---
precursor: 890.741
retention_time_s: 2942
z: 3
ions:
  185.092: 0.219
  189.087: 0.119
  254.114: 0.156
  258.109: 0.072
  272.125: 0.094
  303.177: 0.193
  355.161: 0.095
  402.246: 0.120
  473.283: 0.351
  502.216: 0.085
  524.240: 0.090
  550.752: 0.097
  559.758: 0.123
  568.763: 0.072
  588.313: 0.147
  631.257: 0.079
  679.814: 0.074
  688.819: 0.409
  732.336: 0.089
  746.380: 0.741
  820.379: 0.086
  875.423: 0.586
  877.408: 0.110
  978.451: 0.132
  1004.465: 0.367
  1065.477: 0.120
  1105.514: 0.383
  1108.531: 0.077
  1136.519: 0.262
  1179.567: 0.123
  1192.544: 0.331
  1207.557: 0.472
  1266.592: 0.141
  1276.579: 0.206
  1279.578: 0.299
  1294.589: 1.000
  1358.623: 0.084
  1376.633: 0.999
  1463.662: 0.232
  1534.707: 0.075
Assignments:
303.177 y2+ +QR
402.246 y3+ +V
473.283 y4+ +A
588.313 y5+ +D
746.380 y7+ +GT
875.423 y8+ +E
1004.465 y9+ +E
1105.514 y10+ +T
1192.544 y11+ +S
1279.578 y12+ +S
1376.633 y13+ +P
688.819 y13++
1463.662 y14+ +S
732.336 y14++
1534.707 y15+ +A
189.087 b2+ +ST
820.379 b8+
877.408 b9+ +G
978.451 b10+ +T
1065.477 b11+ +S
1136.519 b12+ +A
568.763 b12++
1207.557 b13+ +A
1294.589 b14+ +S
1358.623 y13-H2O+
679.814 y13-H2O++
258.109 b3-H2O+
524.240 b11-H2O++
559.758 b12-H2O++
1276.579 b14-H2O+
1108.531 a12+
1179.567 a13+
1266.592 a14+
185.092 internal SP
254.114 internal SPS-H2O
272.125 internal SPS
502.216 internal PSSTE
631.257 internal PSSTEE
Putative peptide: STSADRTTGTSAASPSSTEEGTDAVQR (confidence 0.99)
Modified residues: none
Molecular formula: C103H172N34O49
Theoretical neutral mass: 2669.2012 Da
Matched intensity: 98%
Bond coverage: 18 of 26
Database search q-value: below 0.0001
Protein: Uncharacterized protein (LtaPh_1503300, A0A640KHI2)
Position in protein: 624-650
Protein's organism: Leishmania tarentolae
Precursor neutral mass: 2669.201 Da
Stretches of unproven order: S1-T2, S3-T8, G21-T22, Q26-R27

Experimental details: The study covers Leishmania tarentolae and Trypanosoma cruzi cruzi. Digestion enzyme: trypsin. Instrument and fragmentation method: Q Exactive, HCD.